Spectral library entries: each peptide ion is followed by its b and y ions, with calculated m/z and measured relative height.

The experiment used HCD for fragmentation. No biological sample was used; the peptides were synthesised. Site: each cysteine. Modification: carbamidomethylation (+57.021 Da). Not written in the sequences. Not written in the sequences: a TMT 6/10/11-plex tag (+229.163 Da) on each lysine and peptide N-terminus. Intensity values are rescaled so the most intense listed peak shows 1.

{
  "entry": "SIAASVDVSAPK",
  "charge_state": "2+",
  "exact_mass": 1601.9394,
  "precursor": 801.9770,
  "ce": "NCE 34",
  "m_z": [1286.752,1173.668,1130.625,1102.631,1059.588,1031.593,972.556,944.561,873.488,845.493,758.461,730.466,659.393,631.398,572.361,544.366,501.323,473.328,430.286,376.276,317.202],
  "intensity": [0.010,0.050,0.060,0.050,0.070,0.060,0.080,0.040,0.220,0.080,0.060,0.180,0.140,0.180,0.200,0.170,0.260,1.000,0.230,0.080,0.260],
  "label": ["y11","y10","b10","y9","b9","y8","b8","y7","b7","y6","b6","y5","b5","y4","b4","y3","b3","y2","b2","y1","b1"]
}

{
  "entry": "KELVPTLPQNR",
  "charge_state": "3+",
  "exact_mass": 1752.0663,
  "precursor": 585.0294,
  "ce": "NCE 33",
  "m_z": [1239.808,1166.653,1126.724,1037.610,928.623,924.526,829.555,825.458,789.985,732.963,728.405,716.471,627.357,620.407,587.428,563.865,514.273,513.342,464.815,417.220,415.281,413.233,358.739,294.218,289.162,257.640,175.119],
  "intensity": [0.020,0.030,0.010,0.050,0.120,0.090,0.080,0.840,0.040,0.020,0.090,0.040,0.080,0.200,0.020,0.260,0.260,0.030,1.000,0.010,0.990,0.140,0.630,0.050,0.020,0.030,0.160],
  "label": ["b7","y10","b6","y9","b4","y8","b3","y7","b10++","b9++","y6","b2","y5","b7++","b1","b6++","y4","b5++","b4++","y3","b3++","y7++","b2++","b1++","y2","y4++","y1"]
}

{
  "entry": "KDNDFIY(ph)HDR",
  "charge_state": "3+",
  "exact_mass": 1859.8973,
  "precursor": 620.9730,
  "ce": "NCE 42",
  "m_z": [1274.484,1191.677,1159.457,1078.593,1045.414,931.525,930.387,843.900,783.319,717.857,670.234,596.342,587.428,539.800,466.266,427.205,408.753,392.163,351.731,294.218,290.146,175.119],
  "intensity": [0.010,0.010,0.040,0.030,0.020,0.050,0.120,0.040,0.040,0.050,0.080,0.190,0.020,0.330,1.000,0.090,0.090,0.020,0.520,0.050,0.110,0.920],
  "label": ["y9","b6","y8","b5","y7","b4","y6","b9++","y5","b7++","y4","b6++","b1","b5++","b4++","y3","b3++","y5++","b2++","b1++","y2","y1"]
}

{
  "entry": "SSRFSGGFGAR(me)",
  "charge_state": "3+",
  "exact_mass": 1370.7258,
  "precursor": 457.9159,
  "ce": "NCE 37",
  "m_z": [1112.569,908.479,812.405,665.337,592.307,578.305,556.788,528.273,521.283,484.757,464.262,454.743,426.232,404.234,397.722,354.206,317.193,280.671,260.172,232.634,189.135],
  "intensity": [0.030,0.020,0.230,0.520,0.220,1.000,0.590,0.220,0.300,0.030,0.200,0.190,0.020,0.200,0.030,0.050,0.530,0.360,0.060,0.070,0.870],
  "label": ["b9","b7","y8","y7","b10++","y6","b9++","y10++","y5","y9++","y4","b7++","b6++","b2","b5++","b4++","y3","b3++","y2","y4++","y1"]
}

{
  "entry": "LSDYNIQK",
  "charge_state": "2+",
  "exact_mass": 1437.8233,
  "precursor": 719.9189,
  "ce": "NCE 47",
  "m_z": [1096.584,935.504,894.525,822.419,731.461,708.377,617.418,545.313,504.334,430.286,376.276,343.254],
  "intensity": [0.010,0.040,0.030,0.290,0.040,0.180,0.070,1.000,0.240,0.180,0.410,0.400],
  "label": ["y7","b6","y5","b5","y4","b4","y3","b3","y2","b2","y1","b1"]
}

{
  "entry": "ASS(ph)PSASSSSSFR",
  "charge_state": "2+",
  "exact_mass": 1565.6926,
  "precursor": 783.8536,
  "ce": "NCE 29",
  "m_z": [1266.500,1012.469,897.392,828.385,810.360,757.348,739.323,670.315,583.283,555.238,496.251,409.219,388.239,322.187,301.207,175.119],
  "intensity": [0.020,1.000,0.030,0.090,0.040,0.110,0.020,0.070,0.030,0.090,0.030,0.020,0.110,0.030,0.190,0.150],
  "label": ["y12","y10","b7","y8","b6","y7","b5","y6","y5","b3","y4","y3","b2","y2","b1","y1"]
}

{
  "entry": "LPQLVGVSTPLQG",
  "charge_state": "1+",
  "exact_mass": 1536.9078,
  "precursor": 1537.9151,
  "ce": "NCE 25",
  "m_z": [1462.883,1334.824,1195.668,1124.688,1023.640,936.608,837.540,780.518,758.404,681.450,568.366,414.235,343.254],
  "intensity": [0.350,0.190,0.730,1.000,0.350,0.850,0.220,0.770,0.080,0.210,0.090,0.080,0.150],
  "label": ["b12","b11","y12","b9","b8","b7","b6","b5","y8","b4","b3","y4","b1"]
}

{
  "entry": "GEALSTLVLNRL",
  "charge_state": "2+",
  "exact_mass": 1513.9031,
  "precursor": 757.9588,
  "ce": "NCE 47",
  "m_z": [1099.683,1028.646,1000.588,915.562,901.519,828.530,788.435,727.482,687.387,614.398,600.355,515.330,487.271,458.285,416.234,402.246,288.203,287.192,132.102],
  "intensity": [0.040,0.030,0.090,0.100,0.310,0.040,0.690,0.040,0.510,0.130,0.600,0.100,1.000,0.030,0.820,0.220,0.160,0.300,0.020],
  "label": ["y10","y9","b8","y8","b7","y7","b6","y6","b5","y5","b4","y4","b3","y8++","b2","y3","y2","b1","y1"]
}

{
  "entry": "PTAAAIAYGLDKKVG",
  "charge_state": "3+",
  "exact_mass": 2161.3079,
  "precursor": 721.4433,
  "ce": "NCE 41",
  "m_z": [1408.856,1337.819,1273.699,1174.756,994.611,988.567,889.624,832.511,825.503,796.992,761.474,754.466,704.932,669.413,641.382,587.882,570.345,532.366,499.308,445.315,428.271],
  "intensity": [0.130,0.120,0.150,0.220,0.120,0.140,0.310,0.120,0.500,0.110,0.070,0.380,0.140,0.210,1.000,0.140,0.670,0.170,0.420,0.850,0.290],
  "label": ["y9","y8","b11","y7","b13++","b8","y4","y12++","b7","y11++","y10++","b6","y9++","y8++","b5","y7++","b4","y3","b3","y4++","b2"]
}

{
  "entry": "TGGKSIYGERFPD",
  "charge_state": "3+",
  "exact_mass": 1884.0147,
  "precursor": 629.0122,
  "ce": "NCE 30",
  "m_z": [883.394,777.909,754.435,749.399,676.385,583.353,534.267,501.821,401.763,378.166,231.098],
  "intensity": [0.250,0.500,0.250,0.250,0.750,0.750,0.250,0.750,0.250,0.250,1.000],
  "label": ["y7","y12++","b10++","y11++","b9++","b7++","y4","b6++","b4++","y3","y2"]
}

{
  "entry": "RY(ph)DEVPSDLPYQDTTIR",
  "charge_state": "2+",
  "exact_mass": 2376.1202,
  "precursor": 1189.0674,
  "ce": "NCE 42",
  "m_z": [1633.807,1405.696,1384.635,1271.551,1106.584,993.500,972.439,944.422,873.371,744.328,733.384,692.821,636.279,629.301,605.325,490.298,389.251,386.271,288.203,175.119],
  "intensity": [0.090,0.190,0.050,0.500,0.760,0.270,0.190,0.160,0.300,0.660,0.070,0.050,0.440,0.060,0.080,1.000,0.100,0.250,0.120,0.940],
  "label": ["y14","y12","b9","b8","y9","y8","b5","b13++","b4","b3","y6","b9++","b8++","b2","y5","y4","y3","b1","y2","y1"]
}

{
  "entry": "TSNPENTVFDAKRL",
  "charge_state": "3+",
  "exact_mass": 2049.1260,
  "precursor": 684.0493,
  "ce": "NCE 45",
  "m_z": [1518.848,1334.643,1292.752,1178.709,1077.662,1072.547,978.593,973.479,881.972,872.431,831.525,816.949,759.927,758.388,716.498,646.880,645.461,629.346,589.858,539.335,532.293,489.800,418.250,416.266,358.753,331.218,288.203],
  "intensity": [0.020,0.010,0.030,0.020,0.030,0.010,0.070,0.040,0.010,0.100,0.030,0.010,0.060,0.170,0.170,0.030,0.010,0.030,0.020,0.020,1.000,0.020,0.290,0.020,0.340,0.240,0.070],
  "label": ["y11","b10","y9","y8","y7","b8","y6","b7","b12++","b6","y5","y12++","y11++","b5","y4","y9++","y3","b4","y8++","y7++","b3","y6++","b2","y5++","y4++","b1","y2"]
}

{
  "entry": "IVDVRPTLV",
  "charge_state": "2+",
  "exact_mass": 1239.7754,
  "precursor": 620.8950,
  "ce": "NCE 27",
  "m_z": [898.536,812.519,799.467,684.440,656.418,585.372,562.355,557.350,505.813,442.323,429.271,406.763,343.254,231.170],
  "intensity": [0.030,0.010,0.010,0.830,0.010,0.020,0.070,1.000,0.010,0.020,0.030,0.100,0.090,0.010],
  "label": ["y8","b5","y7","y6","b4","y5","b8++","b3","b7++","b2","y4","b5++","b1","y2"]
}